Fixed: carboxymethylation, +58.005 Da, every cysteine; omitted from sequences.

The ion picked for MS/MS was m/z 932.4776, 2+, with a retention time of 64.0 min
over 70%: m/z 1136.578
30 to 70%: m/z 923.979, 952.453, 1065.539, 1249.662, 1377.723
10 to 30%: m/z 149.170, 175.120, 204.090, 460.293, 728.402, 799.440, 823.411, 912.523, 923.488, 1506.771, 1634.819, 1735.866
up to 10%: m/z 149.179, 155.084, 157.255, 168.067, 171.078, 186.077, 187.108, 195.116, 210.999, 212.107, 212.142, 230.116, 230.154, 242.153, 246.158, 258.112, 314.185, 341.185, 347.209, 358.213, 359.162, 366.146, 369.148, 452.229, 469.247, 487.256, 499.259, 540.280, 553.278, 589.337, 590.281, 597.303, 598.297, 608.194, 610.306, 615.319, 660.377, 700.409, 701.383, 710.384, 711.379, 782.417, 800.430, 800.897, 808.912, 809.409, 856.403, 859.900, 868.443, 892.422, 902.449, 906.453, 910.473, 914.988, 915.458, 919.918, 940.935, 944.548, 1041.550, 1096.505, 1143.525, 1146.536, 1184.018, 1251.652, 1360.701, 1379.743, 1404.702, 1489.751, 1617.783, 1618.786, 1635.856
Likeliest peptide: KTQEQLALEM(+31.99)AELTAR 90%
Share of listed intensity explained: 78%
Bonds covered: 15 of 15
From protein: Moesin (MSN, P26042)
Precursor neutral mass: 1862.941 Da
Annotation: y10+ 1136.578 | y9+ 1065.539 | y11+ 1249.662 | y8+ 952.453 | y12+ 1377.723 | precursor-NH3++ 923.979 | y7+ 823.411 | precursor-H2O++ 923.488 | y13+ 1506.771 | y15+ 1735.866 | y1+ 175.120 | b6+ 728.402 | y14+ 1634.819 | y4+ 460.293 | b7+ 799.440 | b8+ 912.523 | y14-NH3++ 809.409 | internal TQ 230.116 | y3+ 347.209 | b5+ 615.319 | y14-H2O++ 808.912 | y12-NH3+ 1360.701 | y6+ 660.377 | b4+ 487.256 | b3+ 358.213 | b12+ 1404.702 | y5+ 589.337 | b6-NH3+ 711.379 | b5-NH3+ 598.297 | internal QE 258.112 | b2-H2O+ 212.142 | b4-H2O+ 469.247 | y2+ 246.158 | b6-H2O+ 710.384 | a6+ 700.409 | y13-NH3+ 1489.751 | y14-NH3+ 13C 1618.786 | y15++ 868.443 | b7-NH3+ 782.417 | y14-NH3+ 1617.783 | b2+ 230.154 | b5-H2O+ 597.303 | internal TQE 359.162 | b14-H2O++ 800.897 | b3-NH3+ 341.185 | internal QEQL 499.259 | internal TQ-H2O 212.107 | internal QL 242.153

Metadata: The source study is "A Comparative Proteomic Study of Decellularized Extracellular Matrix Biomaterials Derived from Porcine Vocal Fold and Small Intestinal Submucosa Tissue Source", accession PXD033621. The material is from Sus scrofa. Experimental condition: material: small intestinal submucosa; treatment: decellularized (commercial). The protease here was trypsin. Recorded on Orbitrap Fusion.